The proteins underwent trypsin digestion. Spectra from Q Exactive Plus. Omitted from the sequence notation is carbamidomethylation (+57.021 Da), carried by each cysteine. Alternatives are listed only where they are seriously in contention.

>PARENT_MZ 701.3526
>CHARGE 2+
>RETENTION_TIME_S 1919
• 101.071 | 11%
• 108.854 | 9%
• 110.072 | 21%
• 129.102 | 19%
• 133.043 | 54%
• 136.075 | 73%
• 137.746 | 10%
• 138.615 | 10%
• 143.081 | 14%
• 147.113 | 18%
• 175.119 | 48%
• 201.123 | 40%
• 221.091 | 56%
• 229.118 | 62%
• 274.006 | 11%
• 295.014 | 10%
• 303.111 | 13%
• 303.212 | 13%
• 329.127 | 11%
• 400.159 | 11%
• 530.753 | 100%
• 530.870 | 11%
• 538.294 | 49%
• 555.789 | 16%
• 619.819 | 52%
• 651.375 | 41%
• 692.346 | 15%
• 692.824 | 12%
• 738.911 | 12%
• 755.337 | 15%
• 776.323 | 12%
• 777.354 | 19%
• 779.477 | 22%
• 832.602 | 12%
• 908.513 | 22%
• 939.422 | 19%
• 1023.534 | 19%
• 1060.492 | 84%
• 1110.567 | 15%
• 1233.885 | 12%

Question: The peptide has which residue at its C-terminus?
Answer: That is arginine (R).

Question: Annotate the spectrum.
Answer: y1 = 175.12 | y4 = 538.29 | y5 = 651.38 | y6 = 779.48 | y7 = 908.51 | y8 = 1023.53 | y9 = 1110.57 | y9²⁺ = 555.79 | y11²⁺ = 619.82 | b2 = 221.09 | parent-H2O²⁺ = 692.35 | parent-NH3²⁺ = 692.82 | immonium Y = 136.08

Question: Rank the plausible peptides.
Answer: YGASDEKIYSLR [99%]

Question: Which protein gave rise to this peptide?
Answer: Protein disulfide-isomerase (TGGT1_211680, A0A125YQI9), residues 188 to 199.